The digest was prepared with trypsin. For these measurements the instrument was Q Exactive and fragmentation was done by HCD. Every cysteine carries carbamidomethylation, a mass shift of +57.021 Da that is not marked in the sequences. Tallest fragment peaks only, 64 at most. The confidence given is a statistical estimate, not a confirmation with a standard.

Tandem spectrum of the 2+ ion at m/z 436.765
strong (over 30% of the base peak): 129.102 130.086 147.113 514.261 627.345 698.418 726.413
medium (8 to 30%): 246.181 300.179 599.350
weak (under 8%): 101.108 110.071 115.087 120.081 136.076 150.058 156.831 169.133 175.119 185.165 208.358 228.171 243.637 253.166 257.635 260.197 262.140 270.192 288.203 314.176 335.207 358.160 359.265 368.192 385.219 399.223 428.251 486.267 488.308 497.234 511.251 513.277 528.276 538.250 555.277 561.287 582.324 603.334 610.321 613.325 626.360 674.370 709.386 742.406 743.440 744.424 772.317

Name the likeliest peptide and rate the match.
{"LRDELVK": "firm"}

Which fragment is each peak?
  101.11 immonium K
  129.10 y1-H2O+
  130.09 y1-NH3+
  147.11 y1+
  228.17 y2-H2O+
  246.18 y2+
  253.17 b2-NH3+
  257.64 b4++
  270.19 b2+
  314.18 b5++
  358.16 internal DEL
  359.27 y3+
  368.19 b3-NH3+
  385.22 b3+
  428.25 parent-NH3++
  486.27 a4+
  488.31 y4+
  497.23 b4-NH3+
  514.26 b4+
  599.35 a5+
  603.33 y5+
  610.32 b5-NH3+
  627.35 b5+
  698.42 a6+
  709.39 b6-NH3+
  726.41 b6+
  742.41 y6-NH3+

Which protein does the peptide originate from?
Filamin-A-interacting protein 1 (FILIP1, Q7Z7B0), residues 236 to 242.

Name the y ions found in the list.
y1, y2, y3, y4 and y5.

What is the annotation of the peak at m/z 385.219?
It is b3+ at m/z 385.219: the first 3 residues (LRD), charge 1+.

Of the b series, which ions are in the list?
b2, b3, b4, b5 and b6.